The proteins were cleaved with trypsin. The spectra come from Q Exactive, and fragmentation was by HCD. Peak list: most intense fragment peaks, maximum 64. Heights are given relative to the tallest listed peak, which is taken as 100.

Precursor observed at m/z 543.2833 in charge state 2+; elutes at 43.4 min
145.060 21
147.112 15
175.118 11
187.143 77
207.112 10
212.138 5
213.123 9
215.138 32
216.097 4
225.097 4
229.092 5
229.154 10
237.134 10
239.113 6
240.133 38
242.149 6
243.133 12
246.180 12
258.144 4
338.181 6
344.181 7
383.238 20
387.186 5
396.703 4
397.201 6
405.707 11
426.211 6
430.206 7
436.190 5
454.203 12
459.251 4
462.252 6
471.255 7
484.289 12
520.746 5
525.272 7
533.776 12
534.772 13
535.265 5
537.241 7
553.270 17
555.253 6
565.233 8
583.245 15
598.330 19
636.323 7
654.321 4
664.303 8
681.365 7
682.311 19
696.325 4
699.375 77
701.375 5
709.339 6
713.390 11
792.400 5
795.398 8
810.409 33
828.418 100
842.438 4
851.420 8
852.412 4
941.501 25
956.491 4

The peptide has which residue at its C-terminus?
Lysine (K)

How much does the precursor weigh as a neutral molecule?
Multiplying (m/z − 1.00728) by 2 gives a neutral mass of 1084.552 Da.

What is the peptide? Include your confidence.
#1 [Carbamyl]-TLETNTHVK	90%

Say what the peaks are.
{"b1": 145.060, "y1": 147.112, "internal-LE-CO": 215.138, "internal-TN": 216.097, "y2-NH3": 229.154, "internal-HV": 237.134, "internal-TH": 239.113, "b2-H2O": 240.133, "internal-LE": 243.133, "y2": 246.180, "b2": 258.144, "internal-THV": 338.181, "internal-LET": 344.181, "y3": 383.238, "b3": 387.186, "y7-H2O++": 405.707, "internal-TNTH": 454.203, "y8-H2O++": 462.252, "y8++": 471.255, "y4": 484.289, "p-NH3++": 534.772, "y5": 598.330, "y6-H2O": 681.365, "y6": 699.375, "y7-H2O": 810.409, "y7": 828.418, "y8": 941.501}

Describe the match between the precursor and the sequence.
Theoretical m/z = 543.2829, thus error = +0.7 ppm.

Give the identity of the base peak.
What appears at m/z 828.418 is y7, namely the last 7 residues (ETNTHVK), charge 1+.

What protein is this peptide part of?
Tropomodulin 3 (Tmod3, F7F0R0), residues 222 to 230.

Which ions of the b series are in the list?
b1, b2 and b3.